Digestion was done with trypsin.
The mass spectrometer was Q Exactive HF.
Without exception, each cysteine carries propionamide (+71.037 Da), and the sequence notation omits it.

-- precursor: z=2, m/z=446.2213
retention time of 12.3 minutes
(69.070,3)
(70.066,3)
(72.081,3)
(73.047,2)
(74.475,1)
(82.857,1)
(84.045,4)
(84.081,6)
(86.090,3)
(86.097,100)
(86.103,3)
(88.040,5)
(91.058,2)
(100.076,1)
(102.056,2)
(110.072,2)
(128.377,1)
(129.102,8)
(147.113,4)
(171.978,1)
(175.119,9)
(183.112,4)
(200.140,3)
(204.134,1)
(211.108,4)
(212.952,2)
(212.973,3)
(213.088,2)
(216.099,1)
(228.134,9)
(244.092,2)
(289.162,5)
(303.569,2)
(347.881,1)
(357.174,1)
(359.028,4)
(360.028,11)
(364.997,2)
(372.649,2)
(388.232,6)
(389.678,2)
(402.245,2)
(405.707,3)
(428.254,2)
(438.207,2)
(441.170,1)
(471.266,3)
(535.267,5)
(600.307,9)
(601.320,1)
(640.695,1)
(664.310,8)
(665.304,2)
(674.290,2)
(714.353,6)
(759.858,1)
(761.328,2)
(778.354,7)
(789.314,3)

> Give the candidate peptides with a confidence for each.
INEM(ox)VNR (confidence 99%)

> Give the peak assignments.
imm. V at 72.081 | imm. E-H2O at 84.045 | imm. L/I at 86.097 | imm. E at 102.056 | y(1) at 175.119 | a(2) at 200.140 | b(2)-NH3 at 211.108 | int. NE-CO at 216.099 | b(2) at 228.134 | int. NE at 244.092 | y(2) at 289.162 | b(3) at 357.174 | y(3) at 388.232 | y(6)^2 at 389.678 | y(4)-CH4SO at 471.266 | y(4) at 535.267 | y(5)-CH4SO at 600.307 | y(5) at 664.310 | y(6)-CH4SO at 714.353 | y(6)-NH3 at 761.328 | y(6) at 778.354

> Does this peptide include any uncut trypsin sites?
No, none.